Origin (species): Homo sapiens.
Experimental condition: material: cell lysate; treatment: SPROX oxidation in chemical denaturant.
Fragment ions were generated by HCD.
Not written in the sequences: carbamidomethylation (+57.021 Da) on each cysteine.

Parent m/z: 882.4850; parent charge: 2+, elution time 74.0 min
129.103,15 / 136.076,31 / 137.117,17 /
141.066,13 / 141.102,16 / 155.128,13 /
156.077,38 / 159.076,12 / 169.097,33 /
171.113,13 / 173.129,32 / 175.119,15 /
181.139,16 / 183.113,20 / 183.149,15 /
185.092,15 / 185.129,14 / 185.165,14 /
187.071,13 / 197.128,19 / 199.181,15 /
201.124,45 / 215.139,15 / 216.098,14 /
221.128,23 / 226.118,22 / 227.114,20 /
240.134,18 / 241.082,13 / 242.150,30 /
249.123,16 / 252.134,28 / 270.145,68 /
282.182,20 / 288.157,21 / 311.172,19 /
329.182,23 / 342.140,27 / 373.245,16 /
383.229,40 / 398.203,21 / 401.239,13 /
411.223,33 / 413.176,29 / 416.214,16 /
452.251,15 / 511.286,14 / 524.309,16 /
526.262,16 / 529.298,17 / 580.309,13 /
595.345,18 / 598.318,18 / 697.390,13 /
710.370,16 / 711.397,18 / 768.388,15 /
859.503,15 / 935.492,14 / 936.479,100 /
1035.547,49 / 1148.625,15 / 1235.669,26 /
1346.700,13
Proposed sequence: ISSIQSIVPALEIAN[+0.9840]AH
Confidence: fairly confident
Mods: deamidation on N15; Elemental formula: C78H130N20O26; Theoretical neutral mass: 1762.9465 Da; Precursor error: +5.1 ppm; Explained intensity: 69%; Bonds covered: 13 of 16; Organism: Homo sapiens; Order not shown by the fragments: I1-S2, P9-A10, L11-E12
Interpreted peaks: 156.077 -> y1 | 227.114 -> y2 | 342.140 -> y3 | 413.176 -> y4 | 526.262 -> y5 | 768.388 -> y7 | 936.479 -> y9 | 1035.547 -> y10 | 1148.625 -> y11 | 1235.669 -> y12 | 201.124 -> b2 | 288.157 -> b3 | 401.239 -> b4 | 529.298 -> b5 | 1346.700 -> y13-NH3 | 183.113 -> b2-H2O | 270.145 -> b3-H2O | 383.229 -> b4-H2O | 511.286 -> b5-H2O | 598.318 -> b6-H2O | 711.397 -> b7-H2O | 173.129 -> a2 | 373.245 -> a4 | 141.102 -> int(PA-CO) | 159.076 -> int(AN[+0.9840]-CO) | 169.097 -> int(PA) | 185.129 -> int(AL) | 187.071 -> int(AN[+0.9840]) | 197.128 -> int(VP) | 216.098 -> int(QS) | 242.150 -> int(IQ) | 282.182 -> int(PAL) | 311.172 -> int(SIQ-H2O) | 329.182 -> int(SIQ) | 411.223 -> int(PALE) | 416.214 -> int(SSIQ) | 524.309 -> int(PALEI) | 595.345 -> int(PALEIA)